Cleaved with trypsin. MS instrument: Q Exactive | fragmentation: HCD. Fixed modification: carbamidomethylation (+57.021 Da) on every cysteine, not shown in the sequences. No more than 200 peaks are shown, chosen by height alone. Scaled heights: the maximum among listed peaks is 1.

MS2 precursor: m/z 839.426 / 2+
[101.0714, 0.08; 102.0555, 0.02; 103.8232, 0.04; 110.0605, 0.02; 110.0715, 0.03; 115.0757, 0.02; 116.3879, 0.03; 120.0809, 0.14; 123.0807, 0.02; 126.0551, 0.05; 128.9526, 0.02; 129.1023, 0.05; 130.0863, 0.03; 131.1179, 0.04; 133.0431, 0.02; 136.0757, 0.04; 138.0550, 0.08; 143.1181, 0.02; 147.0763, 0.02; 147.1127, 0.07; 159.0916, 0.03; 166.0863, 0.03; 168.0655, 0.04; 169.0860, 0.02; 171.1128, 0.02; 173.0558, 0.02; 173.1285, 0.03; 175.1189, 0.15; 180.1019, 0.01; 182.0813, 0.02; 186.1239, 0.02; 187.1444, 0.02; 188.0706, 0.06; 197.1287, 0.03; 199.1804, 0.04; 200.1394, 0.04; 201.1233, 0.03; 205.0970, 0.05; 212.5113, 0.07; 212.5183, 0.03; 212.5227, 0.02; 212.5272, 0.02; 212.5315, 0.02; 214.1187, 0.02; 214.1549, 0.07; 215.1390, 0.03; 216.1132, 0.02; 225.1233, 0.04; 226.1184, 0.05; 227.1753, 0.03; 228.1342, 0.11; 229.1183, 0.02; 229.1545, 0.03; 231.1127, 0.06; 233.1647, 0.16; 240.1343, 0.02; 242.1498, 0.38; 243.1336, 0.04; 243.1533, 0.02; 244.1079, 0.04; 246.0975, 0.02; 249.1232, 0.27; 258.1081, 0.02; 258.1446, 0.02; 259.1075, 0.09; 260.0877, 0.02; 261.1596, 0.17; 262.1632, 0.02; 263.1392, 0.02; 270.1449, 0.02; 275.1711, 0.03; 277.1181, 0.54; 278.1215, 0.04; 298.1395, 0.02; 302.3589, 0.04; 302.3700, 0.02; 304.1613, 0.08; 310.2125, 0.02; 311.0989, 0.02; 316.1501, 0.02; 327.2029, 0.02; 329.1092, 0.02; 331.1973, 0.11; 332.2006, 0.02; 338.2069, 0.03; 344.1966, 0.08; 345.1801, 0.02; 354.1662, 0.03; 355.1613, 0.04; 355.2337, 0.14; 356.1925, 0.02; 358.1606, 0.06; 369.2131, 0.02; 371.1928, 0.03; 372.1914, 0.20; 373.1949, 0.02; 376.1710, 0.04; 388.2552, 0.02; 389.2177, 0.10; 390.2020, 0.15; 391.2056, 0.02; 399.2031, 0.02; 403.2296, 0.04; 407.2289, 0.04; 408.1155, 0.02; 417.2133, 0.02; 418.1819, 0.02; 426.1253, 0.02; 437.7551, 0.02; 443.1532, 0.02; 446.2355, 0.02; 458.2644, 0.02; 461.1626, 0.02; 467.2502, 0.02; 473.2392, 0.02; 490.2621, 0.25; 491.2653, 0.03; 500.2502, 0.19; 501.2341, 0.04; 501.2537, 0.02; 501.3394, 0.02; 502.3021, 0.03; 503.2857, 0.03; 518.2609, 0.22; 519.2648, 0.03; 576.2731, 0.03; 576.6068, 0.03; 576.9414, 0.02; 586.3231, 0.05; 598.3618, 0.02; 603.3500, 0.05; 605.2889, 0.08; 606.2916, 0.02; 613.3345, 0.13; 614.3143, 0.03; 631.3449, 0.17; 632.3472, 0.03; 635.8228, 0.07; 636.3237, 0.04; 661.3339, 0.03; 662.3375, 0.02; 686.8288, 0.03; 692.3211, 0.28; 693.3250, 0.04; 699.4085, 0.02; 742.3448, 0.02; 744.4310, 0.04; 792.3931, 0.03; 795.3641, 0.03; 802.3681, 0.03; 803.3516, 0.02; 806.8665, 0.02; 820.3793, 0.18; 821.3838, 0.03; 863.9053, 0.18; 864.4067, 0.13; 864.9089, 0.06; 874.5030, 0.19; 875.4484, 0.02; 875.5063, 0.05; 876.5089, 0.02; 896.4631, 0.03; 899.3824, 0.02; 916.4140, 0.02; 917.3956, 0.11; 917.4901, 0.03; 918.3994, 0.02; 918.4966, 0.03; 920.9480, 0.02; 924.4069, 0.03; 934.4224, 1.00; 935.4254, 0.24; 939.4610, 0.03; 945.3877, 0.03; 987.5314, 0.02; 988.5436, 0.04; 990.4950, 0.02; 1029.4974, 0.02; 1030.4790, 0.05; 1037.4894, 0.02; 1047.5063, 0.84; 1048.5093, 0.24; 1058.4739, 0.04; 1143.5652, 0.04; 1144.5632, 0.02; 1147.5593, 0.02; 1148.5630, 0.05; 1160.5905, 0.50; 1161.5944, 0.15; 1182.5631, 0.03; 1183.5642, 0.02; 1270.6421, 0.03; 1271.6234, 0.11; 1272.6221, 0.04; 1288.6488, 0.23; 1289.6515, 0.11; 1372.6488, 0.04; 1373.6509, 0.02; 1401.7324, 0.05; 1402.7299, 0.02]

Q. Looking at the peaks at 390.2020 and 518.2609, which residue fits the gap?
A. The distance between the peaks is 128.0589, which fits the residue mass of glutamine (Q), 128.0586.

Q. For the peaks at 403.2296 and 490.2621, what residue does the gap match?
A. The gap equals 87.0325 and corresponds to serine (S), which has a residue mass of 87.0320.

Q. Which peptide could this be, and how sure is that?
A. EFIQLINQSDSVER [99%]

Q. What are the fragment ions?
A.
934.4224  y8
1047.5063  y9
277.1181  b2
1160.5905  y10
242.1498  internal IQ
692.3211  y6
249.1232  a2
490.2621  y4
1048.5093  y9 M+1
935.4254  y8 M+1
1288.6488  y11
518.2609  b4
372.1914  b3-H2O
500.2502  b4-H2O
820.3793  y7
631.3449  b5
261.1596  internal FI
233.1647  internal FI-CO
390.2020  b3
1161.5944  y10 M+1
175.1189  y1
355.2337  internal IQL
120.0809  immonium F
613.3345  b5-H2O
228.1342  internal IN
1289.6515  y11 M+1
917.3956  y8-NH3
1271.6234  y11-NH3
389.2177  internal FIQ
259.1075  b2-H2O
304.1613  y2
101.0714  immonium Q
605.2889  y5
635.8228  y11-H2O++
214.1549  internal IQ-CO
1401.7324  y12
603.3500  a5
1030.4790  y9-NH3
693.3250  y6 M+1
1272.6221  y11-NH3 M+1
403.2296  y3
200.1394  internal IN-CO
199.1804  internal LI-CO
501.2341  b4-NH3
636.3237  y11-H2O++ M+1
744.4310  b6
1143.5652  y10-NH3
278.1215  b2 M+1
821.3838  y7 M+1
227.1753  internal LI
632.3472  b5 M+1
201.1233  internal VE-CO
519.2648  b4 M+1
491.2653  y4 M+1
614.3143  b5-NH3
502.3021  internal FIQL
802.3681  y7-H2O
1270.6421  y11-H2O
803.3516  y7-NH3
298.1395  internal SVE-H2O
1402.7299  y12 M+1
316.1501  internal SVE
262.1632  internal FI M+1
501.2537  b4-H2O M+1
473.2392  y4-NH3
243.1533  internal IQ M+1
229.1183  internal VE
916.4140  y8-H2O
918.3994  y8-NH3 M+1
373.1949  b3-H2O M+1
356.1925  internal INQ
606.2916  y5 M+1
391.2056  b3 M+1
102.0555  a1
1144.5632  y10-NH3 M+1
1029.4974  y9-H2O

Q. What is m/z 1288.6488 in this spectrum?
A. That peak, m/z 1288.6488, is y11: the last 11 residues (QLINQSDSVER), charge 1+.